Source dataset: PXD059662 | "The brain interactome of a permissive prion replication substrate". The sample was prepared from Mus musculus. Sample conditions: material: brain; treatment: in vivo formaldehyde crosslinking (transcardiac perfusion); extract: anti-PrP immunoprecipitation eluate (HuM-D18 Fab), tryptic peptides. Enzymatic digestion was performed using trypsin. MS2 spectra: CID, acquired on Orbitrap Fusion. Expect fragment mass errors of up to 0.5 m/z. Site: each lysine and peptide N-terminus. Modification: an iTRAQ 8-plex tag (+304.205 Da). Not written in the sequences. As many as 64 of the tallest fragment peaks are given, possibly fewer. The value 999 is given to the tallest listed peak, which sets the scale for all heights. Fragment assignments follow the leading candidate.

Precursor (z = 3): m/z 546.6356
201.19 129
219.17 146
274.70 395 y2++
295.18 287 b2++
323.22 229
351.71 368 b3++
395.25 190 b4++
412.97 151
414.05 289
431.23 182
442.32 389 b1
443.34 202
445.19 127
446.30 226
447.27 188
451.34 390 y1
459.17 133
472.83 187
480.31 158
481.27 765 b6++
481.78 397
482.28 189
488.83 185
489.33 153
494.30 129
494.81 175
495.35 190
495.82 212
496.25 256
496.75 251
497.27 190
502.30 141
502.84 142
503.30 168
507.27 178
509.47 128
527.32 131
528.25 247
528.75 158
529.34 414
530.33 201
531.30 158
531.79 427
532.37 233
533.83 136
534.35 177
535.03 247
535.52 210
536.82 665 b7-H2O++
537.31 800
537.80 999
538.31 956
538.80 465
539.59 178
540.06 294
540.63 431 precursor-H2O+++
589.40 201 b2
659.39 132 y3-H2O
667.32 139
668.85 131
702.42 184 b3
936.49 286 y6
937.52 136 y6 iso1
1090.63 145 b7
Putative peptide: HFISGDEPK
Conf.: confident, 98%
Other possibilities: -
Modifications: only the fixed ones
Chemical formula: C60[13C]14H116N18[15N]2O21
Intensity explained: 29%
Backbone bonds with an ion: 7 of 8
Protein match: 2',3'-cyclic-nucleotide 3'-phosphodiesterase (Cnp, P16330)
Position in protein: 224-232
Protein's organism: Mus musculus
Observed mass: 1636.885 Da
Residues whose order the peaks leave open: G5-D6